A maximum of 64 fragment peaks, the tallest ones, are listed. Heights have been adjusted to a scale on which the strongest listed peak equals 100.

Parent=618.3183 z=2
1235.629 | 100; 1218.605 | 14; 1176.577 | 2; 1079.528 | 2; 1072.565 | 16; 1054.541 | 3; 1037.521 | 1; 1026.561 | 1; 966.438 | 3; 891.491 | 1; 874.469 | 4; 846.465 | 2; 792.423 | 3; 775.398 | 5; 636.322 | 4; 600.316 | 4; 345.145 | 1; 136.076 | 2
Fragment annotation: imm. Y 136.08, y2 345.15, y4 600.32, b5 636.32, b6-NH3 775.40, b6 792.42, b7-NH3 874.47, b7 891.49, y7 966.44, b8-NH3 1037.52, y8 1079.53, parent 1235.63
Likeliest peptide: RLHNDRVYY [0.99]
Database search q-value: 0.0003; Protein match: 60S ribosome subunit biogenesis protein NIP7 homolog (NIP7, Q9Y221); Organism: Homo sapiens

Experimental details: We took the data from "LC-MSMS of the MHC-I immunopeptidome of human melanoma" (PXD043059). The sample comes from Homo sapiens. Sample details: extract: MHC class I immunoprecipitated peptides. No protease step here; the peptides were measured undigested. The instrument in this experiment was orbitrap.